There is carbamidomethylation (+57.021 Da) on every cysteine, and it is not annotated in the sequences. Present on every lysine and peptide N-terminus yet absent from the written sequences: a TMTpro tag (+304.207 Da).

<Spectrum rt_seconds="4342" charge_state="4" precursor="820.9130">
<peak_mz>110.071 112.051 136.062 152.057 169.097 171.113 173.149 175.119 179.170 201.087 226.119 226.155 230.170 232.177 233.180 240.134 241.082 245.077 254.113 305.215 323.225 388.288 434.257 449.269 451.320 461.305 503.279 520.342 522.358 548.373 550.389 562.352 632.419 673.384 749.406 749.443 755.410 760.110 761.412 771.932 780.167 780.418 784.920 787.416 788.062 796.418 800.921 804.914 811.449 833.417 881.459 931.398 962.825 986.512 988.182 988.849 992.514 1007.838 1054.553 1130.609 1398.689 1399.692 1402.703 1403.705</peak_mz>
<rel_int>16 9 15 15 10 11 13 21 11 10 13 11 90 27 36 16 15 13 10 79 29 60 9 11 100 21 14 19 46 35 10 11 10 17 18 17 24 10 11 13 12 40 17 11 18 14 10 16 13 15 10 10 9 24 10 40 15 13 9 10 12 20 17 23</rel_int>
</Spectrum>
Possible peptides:
  M(+15.99)DS(+79.97)DEDEKEGEEEKVAK (probable)
Theoretical neutral mass: 3279.6212 Da | Share of listed intensity explained: 23% | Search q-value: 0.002 | Source protein: Protein IWS1 homolog (IWS1, Q96ST2) | Position in protein: 375-391 | Protein's organism: Homo sapiens | Precursor neutral mass: 3279.623 Da | Residues the ladder does not order: M1-D4, E5-E9, G10-V15
Peak identities:
m/z 451.320: y1
m/z 305.215: whole tag
m/z 522.358: y2
m/z 749.443: y8(2+)
m/z 804.914: precursor-CH4SO(4+)
m/z 796.418: precursor-H3PO4(4+)
m/z 503.279: b2-CH4SO
m/z 811.449: y13(3+)

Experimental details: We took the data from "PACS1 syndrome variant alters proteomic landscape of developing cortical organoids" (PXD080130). Sample species: Homo sapiens. Conditions of this sample: material: cortical organoids. Enzymatic digestion was performed using trypsin. Acquired on Orbitrap Fusion Lumos with HCD.